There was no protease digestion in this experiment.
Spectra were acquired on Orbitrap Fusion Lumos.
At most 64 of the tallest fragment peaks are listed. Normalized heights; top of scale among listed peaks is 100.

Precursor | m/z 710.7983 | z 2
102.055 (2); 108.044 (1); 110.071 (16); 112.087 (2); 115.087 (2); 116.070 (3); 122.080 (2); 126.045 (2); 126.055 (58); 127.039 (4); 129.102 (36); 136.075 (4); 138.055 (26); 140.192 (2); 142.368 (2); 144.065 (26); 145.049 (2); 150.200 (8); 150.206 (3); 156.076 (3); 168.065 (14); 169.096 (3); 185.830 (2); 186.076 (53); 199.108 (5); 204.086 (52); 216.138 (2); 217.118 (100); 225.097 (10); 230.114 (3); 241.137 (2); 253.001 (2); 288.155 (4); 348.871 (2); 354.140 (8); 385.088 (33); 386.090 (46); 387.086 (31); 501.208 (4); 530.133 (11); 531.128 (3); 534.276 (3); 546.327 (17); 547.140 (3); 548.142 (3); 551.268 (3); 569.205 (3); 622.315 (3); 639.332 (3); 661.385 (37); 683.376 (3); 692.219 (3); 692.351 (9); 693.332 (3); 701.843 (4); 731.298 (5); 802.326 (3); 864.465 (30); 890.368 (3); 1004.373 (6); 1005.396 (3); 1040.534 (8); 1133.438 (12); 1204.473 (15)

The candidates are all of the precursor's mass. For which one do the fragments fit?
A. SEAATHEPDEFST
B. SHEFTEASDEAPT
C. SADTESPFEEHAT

B, i.e. SHEFTEASDEAPT.

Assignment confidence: very strong, 99%
Interpreted peaks:
ion	m/z
y2+	217.118
imm H	110.071
b11+	1204.473
b10+	1133.438
b2+	225.097
b3+	354.140
y2-H2O+	199.108
b6+	731.298
y3+	288.155
b4+	501.208
y1-H2O+	102.055